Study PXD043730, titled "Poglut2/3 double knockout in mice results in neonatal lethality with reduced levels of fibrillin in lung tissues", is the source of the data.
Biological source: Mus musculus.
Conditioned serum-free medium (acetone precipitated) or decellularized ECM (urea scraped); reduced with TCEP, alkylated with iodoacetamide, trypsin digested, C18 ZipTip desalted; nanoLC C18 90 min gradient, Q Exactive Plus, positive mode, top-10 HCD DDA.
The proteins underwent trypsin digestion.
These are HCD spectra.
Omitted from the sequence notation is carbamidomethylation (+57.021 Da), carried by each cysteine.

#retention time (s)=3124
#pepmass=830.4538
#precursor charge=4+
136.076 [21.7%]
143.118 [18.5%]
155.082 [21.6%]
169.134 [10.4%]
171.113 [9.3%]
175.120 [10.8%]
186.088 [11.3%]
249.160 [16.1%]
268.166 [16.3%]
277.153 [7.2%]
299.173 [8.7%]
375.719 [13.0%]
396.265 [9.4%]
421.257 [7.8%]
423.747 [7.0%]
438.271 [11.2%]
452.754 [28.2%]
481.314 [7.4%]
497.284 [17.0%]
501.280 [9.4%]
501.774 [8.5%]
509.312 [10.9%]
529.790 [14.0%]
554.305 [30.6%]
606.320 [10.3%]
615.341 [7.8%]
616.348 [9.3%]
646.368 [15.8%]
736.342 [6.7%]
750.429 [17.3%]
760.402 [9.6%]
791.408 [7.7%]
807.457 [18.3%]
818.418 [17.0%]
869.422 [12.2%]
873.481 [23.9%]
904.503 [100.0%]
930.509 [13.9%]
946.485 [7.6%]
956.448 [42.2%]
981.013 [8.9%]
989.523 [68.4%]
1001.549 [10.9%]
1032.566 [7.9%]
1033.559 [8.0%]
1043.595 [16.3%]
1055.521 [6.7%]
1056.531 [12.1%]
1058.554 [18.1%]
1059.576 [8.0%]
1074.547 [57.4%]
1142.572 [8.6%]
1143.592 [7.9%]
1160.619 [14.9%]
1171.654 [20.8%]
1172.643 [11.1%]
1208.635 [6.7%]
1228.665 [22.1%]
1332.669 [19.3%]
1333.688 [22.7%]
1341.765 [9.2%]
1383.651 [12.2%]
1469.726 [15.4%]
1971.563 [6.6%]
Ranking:
1. GLPGLKGYSGLQGLPGLAGLHGDQGAPGPVGPAGPR (near certain, 99%)
Modified residues: none | Calculated monoisotopic mass: 3317.7633 Da | Mass error: +6.9 ppm | Share of listed intensity explained: 62% | Observed mass: 3317.786 Da | Residues the ladder does not order: G1-L2, G4-L5, K6-S9, P15-L20, G22-D23, P29-V30, P32-P35
Marked peaks: [(136.076, "immonium Y"), (143.118, "a2"), (155.082, "internal PG"), (171.113, "b2"), (175.120, "y1"), (186.088, "internal QG"), (268.166, "b3"), (299.173, "internal GLQ"), (375.719, "y8^2"), (396.265, "internal PGLK"), (438.271, "b5"), (452.754, "y10^2"), (497.284, "y5"), (509.312, "internal PGLAGL"), (554.305, "y6"), (606.320, "b13-NH3^2"), (616.348, "internal PGLKGY"), (750.429, "y8"), (807.457, "y9"), (873.481, "b9"), (904.503, "y10"), (930.509, "b10"), (981.013, "y22-NH3^2"), (989.523, "y22^2"), (1032.566, "y12"), (1043.595, "b11"), (1143.592, "y13-NH3"), (1160.619, "y13"), (1171.654, "b12"), (1172.643, "b25^2"), (1228.665, "b13"), (1332.669, "y15"), (1341.765, "b14"), (1469.726, "y16")]
Likely interfering peptide: LYGPSSVSFADDFVR (2+), giving b2 277.153, y3 421.257, y7 869.422, y8 956.448, y9 1055.521, y13 1383.651